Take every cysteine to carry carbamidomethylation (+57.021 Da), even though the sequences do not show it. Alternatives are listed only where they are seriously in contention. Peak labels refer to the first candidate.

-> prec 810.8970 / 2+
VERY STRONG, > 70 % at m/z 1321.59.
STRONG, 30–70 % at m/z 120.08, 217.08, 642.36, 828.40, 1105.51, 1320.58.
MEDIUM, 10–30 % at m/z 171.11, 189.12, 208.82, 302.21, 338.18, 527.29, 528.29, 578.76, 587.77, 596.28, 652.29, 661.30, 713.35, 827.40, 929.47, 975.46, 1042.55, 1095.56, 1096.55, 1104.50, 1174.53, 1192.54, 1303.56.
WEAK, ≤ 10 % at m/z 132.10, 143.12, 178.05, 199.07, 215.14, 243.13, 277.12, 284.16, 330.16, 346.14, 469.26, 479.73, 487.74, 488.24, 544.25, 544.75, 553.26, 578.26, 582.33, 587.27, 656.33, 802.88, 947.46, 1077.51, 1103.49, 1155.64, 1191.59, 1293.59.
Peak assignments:
- y1 +L, 132.10
- y2 +G, 189.12
- y3 +L, 302.21
- b4, 527.29
- b5 +E, 656.33
- b6 +G, 713.35
- b7 +N, 827.40
- b8²⁺ +F, 487.74
- b9 +E, 1103.49
- y2-H2O, 171.11
- y9-H2O, 947.46
- b10-NH3²⁺, 587.27
- immonium F, 120.08
- b8²⁺ isotope, 488.24
Peptide candidates: {"QRLEEGNFESELGL": "99%"}
PTMs: none | Monoisotopic mass: 1619.7791 Da | Mass error: +0.2 ppm | Share of listed intensity explained: 23% | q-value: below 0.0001 | From protein: Dihydrolipoamide acetyltransferase component of pyruvate dehydrogenase complex (RAM_11045, A0A9R0NU52) | Neutral mass: 1619.779 Da | Residues whose order the peaks leave open: Q1-E4, S10-E11

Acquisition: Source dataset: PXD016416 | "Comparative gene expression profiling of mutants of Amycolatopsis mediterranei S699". Sampled organism(s): Amycolatopsis mediterranei S699. Sample details: material: cells. Cleaved with trypsin. Data were collected on Q Exactive.